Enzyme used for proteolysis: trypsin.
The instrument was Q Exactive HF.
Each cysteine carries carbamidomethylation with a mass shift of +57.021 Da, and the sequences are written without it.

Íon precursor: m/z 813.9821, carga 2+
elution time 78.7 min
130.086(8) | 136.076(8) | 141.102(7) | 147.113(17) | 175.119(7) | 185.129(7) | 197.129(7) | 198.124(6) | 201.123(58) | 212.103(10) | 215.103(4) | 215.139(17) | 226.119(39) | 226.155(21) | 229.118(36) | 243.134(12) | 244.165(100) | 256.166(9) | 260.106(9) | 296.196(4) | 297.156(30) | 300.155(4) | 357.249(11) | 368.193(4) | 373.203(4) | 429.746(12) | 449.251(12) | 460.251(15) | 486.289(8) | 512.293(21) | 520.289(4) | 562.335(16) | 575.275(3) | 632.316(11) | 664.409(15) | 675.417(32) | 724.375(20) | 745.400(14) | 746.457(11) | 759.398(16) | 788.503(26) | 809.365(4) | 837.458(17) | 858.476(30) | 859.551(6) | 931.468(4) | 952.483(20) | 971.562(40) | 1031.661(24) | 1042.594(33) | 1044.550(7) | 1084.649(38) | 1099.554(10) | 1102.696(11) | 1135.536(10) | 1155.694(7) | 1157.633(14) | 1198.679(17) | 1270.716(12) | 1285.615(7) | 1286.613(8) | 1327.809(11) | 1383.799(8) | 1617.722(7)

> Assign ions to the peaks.
mz,ion
244.165,y2
201.123,a2
229.118,b2
675.417,PTHILI internal
297.156,APQ internal
1031.661,y9
226.155,y2-H2O
147.113,y1
562.335,PTHIL internal
664.409,y12²⁺
1157.633,b11
1270.716,b12
449.251,PTHI internal
1102.696,y10
357.249,y3
632.316,PQAPTH internal
1327.809,y12
130.086,y1-NH3
1383.799,b13
1044.550,b10
931.468,b9
368.193,APQA internal
300.155,b3

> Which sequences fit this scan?
DIAPQAPTHILIIPK (0.99)